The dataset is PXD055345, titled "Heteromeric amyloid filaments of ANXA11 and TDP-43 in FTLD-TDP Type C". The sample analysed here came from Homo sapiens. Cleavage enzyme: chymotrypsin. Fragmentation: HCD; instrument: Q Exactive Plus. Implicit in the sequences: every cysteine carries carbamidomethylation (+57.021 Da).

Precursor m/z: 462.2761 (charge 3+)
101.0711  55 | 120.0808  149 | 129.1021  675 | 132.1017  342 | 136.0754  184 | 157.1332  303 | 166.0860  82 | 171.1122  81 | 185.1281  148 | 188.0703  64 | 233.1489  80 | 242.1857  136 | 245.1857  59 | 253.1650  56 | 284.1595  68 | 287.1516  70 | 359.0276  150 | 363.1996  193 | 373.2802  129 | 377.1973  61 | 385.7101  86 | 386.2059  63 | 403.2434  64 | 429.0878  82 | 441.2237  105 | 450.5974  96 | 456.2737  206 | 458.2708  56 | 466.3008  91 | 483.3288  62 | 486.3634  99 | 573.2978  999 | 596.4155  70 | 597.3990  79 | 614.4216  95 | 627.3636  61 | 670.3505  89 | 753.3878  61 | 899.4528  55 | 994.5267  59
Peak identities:
- y1+, 132.1017
- y2+, 245.1857
- y3+, 373.2802
- y4+, 486.3634
- y5+, 614.4216
- b4+, 458.2708
- b5+, 573.2978
- b5++, 287.1516
- b6+, 670.3505
- b7++, 386.2059
- b8+, 899.4528
- b11++, 627.3636
- y5-NH3+, 597.3990
- b2-NH3+, 253.1650
- b7-H2O+, 753.3878
- b7-H2O++, 377.1973
- b8-H2O++, 441.2237
- b9-H2O+, 994.5267
- prec-H2O+++, 456.2737
- int(IK), 242.1857
- int(QIKI), 483.3288
- Q immonium, 101.0711
Suggested sequence: IRSTDPTQIKIL, 99%
Modified residues: none
Formula: C61H109N17O19
Precursor mass error: -1.5 ppm
Share of listed intensity explained: 53%
Backbone bonds with an ion: 8 of 11
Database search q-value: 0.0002
Order taken from the database: I1-T4